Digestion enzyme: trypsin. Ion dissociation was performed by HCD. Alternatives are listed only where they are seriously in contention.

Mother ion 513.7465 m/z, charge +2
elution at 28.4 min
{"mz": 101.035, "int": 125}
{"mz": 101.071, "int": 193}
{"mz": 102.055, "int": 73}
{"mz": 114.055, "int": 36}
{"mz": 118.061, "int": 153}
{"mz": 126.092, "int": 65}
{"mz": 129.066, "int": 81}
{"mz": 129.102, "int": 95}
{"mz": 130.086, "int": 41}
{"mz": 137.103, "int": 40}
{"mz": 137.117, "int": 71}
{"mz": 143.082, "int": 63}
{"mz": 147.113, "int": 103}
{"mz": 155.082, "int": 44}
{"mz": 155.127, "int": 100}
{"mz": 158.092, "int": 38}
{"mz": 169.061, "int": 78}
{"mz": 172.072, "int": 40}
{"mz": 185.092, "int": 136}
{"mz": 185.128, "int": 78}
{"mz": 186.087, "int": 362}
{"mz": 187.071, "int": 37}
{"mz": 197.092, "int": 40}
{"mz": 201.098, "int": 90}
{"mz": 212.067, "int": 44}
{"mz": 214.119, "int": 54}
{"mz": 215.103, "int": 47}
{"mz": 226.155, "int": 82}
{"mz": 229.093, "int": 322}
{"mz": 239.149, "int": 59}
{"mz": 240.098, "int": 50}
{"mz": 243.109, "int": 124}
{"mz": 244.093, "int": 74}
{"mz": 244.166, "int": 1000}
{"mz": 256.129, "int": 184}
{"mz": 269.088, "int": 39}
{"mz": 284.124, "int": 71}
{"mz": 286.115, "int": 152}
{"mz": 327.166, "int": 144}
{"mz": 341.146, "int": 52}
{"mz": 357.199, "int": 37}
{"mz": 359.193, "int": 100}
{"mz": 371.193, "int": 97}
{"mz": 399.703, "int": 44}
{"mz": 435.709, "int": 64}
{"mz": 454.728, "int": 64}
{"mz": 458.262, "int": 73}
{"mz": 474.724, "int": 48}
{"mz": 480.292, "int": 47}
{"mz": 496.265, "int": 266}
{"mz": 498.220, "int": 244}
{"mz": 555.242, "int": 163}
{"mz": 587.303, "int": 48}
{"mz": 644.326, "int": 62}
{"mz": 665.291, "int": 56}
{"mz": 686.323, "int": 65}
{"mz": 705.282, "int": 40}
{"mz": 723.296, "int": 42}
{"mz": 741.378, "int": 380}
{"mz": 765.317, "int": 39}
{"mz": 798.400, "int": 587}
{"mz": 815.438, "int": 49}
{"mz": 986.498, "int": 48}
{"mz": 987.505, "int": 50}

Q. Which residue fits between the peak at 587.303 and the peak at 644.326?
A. Gap: 57.023 | Match: glycine (G) | Residue mass: 57.021

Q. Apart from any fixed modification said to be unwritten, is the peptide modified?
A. Yes, the peptide is modified: carbamylation on the N-terminus.

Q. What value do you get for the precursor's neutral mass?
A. A neutral mass of 1025.478 Da follows from (m/z − 1.00728) × 2.

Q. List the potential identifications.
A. (carb)-GQGPGEVDPK [99%]

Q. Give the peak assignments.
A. 147.113 = y1, 244.166 = y2, 359.193 = y3, 458.262 = y4, 587.303 = y5, 644.326 = y6, 741.378 = y7, 371.193 = y7²⁺, 798.400 = y8, 399.703 = y8²⁺, 101.035 = b1, 229.093 = b2, 286.115 = b3, 129.102 = y1-H2O, 130.086 = y1-NH3, 226.155 = y2-H2O, 454.728 = y9-H2O²⁺, 212.067 = b2-NH3, 269.088 = b3-NH3, 765.317 = b8-H2O, 201.098 = a2, 155.082 = int. GP, 158.092 = int. QG-CO, 169.061 = int. GE-H2O, 186.087 = int. QG, 187.071 = int. GE, 215.103 = int. VD, 284.124 = int. PGE, 341.146 = int. GPGE, 498.220 = int. PGEVD, 101.071 = Imm-Q, 102.055 = Imm-E

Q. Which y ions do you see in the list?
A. y1, y2, y3, y4, y5, y6, y7 and y8.

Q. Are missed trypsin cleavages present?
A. Missed cleavages: none.

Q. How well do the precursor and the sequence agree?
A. With a calculated m/z of 513.7462, the error comes to +0.6 ppm.